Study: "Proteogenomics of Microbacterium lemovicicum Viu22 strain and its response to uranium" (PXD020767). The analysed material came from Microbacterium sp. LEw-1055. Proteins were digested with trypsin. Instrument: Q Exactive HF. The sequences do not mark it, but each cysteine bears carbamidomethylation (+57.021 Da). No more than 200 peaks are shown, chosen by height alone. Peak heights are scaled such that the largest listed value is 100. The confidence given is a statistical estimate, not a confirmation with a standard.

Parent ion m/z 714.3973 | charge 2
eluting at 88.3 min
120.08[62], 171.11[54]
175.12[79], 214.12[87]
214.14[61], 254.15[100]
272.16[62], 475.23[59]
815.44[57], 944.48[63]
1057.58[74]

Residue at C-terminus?
Arginine (R).

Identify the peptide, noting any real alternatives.
VATVLEGLGIGAGDR
Estimated confidence: 99%

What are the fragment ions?
171.11 b2, 175.12 y1, 254.15 b3-H2O, 272.16 b3, 475.23 y5, 815.44 y9, 944.48 y10, 1057.58 y11

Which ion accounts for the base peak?
m/z 254.15 represents b3-H2O, namely the first 3 residues (VAT), charge 1+ after loss of water.

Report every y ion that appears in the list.
y1, y5, y9, y10 and y11.

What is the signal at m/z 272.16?
The peak at m/z 272.16 comes from b3, that is, the first 3 residues (VAT), charge 1+.